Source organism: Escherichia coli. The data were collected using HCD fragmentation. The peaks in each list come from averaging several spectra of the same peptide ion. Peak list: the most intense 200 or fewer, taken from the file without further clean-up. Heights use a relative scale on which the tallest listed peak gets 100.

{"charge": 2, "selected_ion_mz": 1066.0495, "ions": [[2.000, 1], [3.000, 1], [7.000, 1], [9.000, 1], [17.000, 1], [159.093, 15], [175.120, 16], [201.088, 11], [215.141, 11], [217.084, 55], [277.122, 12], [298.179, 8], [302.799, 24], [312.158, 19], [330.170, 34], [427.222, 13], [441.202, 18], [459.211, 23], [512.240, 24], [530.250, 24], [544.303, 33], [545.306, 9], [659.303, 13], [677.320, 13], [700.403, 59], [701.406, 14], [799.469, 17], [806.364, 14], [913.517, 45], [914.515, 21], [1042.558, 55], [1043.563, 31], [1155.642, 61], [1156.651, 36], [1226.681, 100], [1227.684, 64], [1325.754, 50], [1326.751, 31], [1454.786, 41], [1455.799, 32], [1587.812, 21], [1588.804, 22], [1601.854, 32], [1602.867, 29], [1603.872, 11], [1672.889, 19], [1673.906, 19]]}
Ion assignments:
mz,ion
544.30,y5
700.40,y6 +R
799.47,y7 +V
913.52,y8 +N
1042.56,y9 +E
1155.64,y10 +L
1226.68,y11 +A
1325.75,y12 +V
1454.79,y13 +E
1601.85,y14 +F
1672.89,y15 +A
217.08,b2 +SE
330.17,b3 +L
459.21,b4 +E
530.25,b5 +A
677.32,b6 +F
806.36,b7 +E
1587.81,b14
312.16,b3-H2O
441.20,b4-H2O
512.24,b5-H2O
659.30,b6-H2O
201.09,internal-EA
277.12,internal-FE
298.18,internal-PTV
427.22,internal-PTVE
545.31,y5 isotope
701.41,y6 isotope
914.52,y8 isotope
1043.56,y9 isotope
1156.65,y10 isotope
1227.68,y11 isotope
1326.75,y12 isotope
1455.80,y13 isotope
1588.80,b14 isotope
1602.87,y14 isotope
1603.87,y14 2nd isotope
1673.91,y15 isotope
Proposed sequence: SELEAFEVALENVRPTVEV
Estimated probability: 99%
Mods: none
Explained intensity: 94%
Source protein: Small ribosomal subunit protein uS7 (rpsG, P02359)
Protein positions: 57-75
Species: Escherichia coli
Residues whose order the peaks leave open: S1-E2, P15-V19